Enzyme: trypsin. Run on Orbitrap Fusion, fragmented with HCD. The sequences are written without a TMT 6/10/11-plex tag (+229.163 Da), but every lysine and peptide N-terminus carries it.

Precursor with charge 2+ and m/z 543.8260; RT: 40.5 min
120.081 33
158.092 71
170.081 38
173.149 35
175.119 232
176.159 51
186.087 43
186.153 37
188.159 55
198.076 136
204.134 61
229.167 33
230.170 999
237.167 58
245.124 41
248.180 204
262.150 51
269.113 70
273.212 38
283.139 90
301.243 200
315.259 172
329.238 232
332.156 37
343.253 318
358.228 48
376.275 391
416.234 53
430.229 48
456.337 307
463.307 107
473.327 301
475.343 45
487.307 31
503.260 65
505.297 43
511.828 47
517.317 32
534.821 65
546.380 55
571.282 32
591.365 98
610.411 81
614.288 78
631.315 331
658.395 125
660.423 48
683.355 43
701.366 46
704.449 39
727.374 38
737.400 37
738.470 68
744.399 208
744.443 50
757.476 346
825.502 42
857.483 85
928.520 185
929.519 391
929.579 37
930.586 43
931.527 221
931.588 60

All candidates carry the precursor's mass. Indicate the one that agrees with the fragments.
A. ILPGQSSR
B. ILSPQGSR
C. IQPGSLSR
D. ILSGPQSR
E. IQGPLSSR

A fits best. The matched b and y ions number 9 for A, 7 for B, 5 for C, 7 for D and 6 for E.

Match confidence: confident
Fragment matches:
y1-NH3+: 158.09
y1+: 175.12
whole tag: 230.17
y2-NH3+: 245.12
y2+: 262.15
internal PGQ: 283.14
a1+: 315.26
y3-NH3+: 332.16
b1+: 343.25
b2+: 456.34
prec-H2O++: 534.82
b4+: 610.41
y6-NH3+: 614.29
y6+: 631.32
y7-NH3+: 727.37
b5+: 738.47
y7+: 744.40
b6+: 825.50